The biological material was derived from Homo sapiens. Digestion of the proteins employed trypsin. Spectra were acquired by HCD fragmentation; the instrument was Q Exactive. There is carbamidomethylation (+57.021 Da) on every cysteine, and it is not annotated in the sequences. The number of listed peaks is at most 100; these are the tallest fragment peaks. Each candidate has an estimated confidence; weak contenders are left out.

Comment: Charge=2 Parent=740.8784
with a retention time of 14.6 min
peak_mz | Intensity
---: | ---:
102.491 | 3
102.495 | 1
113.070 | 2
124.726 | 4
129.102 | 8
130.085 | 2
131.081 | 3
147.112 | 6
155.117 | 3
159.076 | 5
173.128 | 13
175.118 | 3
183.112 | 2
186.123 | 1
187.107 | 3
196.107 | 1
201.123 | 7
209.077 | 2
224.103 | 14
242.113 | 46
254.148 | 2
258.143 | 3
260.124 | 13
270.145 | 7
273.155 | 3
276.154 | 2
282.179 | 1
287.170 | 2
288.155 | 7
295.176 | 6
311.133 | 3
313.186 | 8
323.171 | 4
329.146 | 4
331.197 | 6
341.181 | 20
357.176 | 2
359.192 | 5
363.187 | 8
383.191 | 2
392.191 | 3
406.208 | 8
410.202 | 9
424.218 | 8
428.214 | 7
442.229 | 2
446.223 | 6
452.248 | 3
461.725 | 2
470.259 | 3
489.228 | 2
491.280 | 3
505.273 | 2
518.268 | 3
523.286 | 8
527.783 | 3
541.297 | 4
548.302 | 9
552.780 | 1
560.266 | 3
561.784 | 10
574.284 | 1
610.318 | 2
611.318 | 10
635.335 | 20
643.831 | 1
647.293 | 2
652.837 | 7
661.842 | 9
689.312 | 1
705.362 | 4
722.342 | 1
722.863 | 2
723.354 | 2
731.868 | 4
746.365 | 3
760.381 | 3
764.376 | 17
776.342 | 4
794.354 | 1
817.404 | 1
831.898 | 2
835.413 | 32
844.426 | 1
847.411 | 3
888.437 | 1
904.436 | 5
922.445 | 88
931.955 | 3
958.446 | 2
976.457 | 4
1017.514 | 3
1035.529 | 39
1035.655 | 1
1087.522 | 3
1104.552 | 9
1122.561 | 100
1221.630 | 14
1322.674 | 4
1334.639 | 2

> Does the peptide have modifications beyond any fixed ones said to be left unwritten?
No, there is none to report.

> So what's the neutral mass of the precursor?
1479.742 Da, obtained as 2 × (m/z − 1.00728).

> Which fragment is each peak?
1122.56 → y11
922.45 → y9
242.11 → b3-H2O
1035.53 → y10
835.41 → y8
341.18 → b4-H2O
635.34 → y6
764.38 → y7
1221.63 → y12
173.13 → TV-CO internal
260.12 → b3
611.32 → y12(2+)
561.78 → y11(2+)
548.30 → y5
1104.55 → y11-H2O
661.84 → y13(2+)
363.19 → y3
129.10 → y1-H2O
270.15 → STV-H2O internal
428.21 → b5-H2O
201.12 → TV internal
652.84 → y13-H2O(2+)
288.16 → STV internal
331.20 → a4
446.22 → b5
147.11 → y1
359.19 → b4
159.08 → b2
904.44 → y9-H2O
731.87 → precursor-H2O(2+)
1322.67 → y13
541.30 → b6-H2O
705.36 → y14(2+)
491.28 → y4
273.16 → SGK internal
518.27 → y10(2+)
258.14 → y2-H2O
746.37 → y7-H2O
1017.51 → y10-H2O
131.08 → a2
187.11 → VS internal
183.11 → TV-H2O internal
461.73 → y9(2+)
276.15 → y2
130.09 → y1-NH3
1334.64 → b14
552.78 → y11-H2O(2+)
186.12 → GK internal
817.40 → y8-H2O

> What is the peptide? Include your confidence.
ASTVSLSAESGKSEK (secure, 99%)

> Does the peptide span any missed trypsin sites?
1, on the C-terminal side of K12.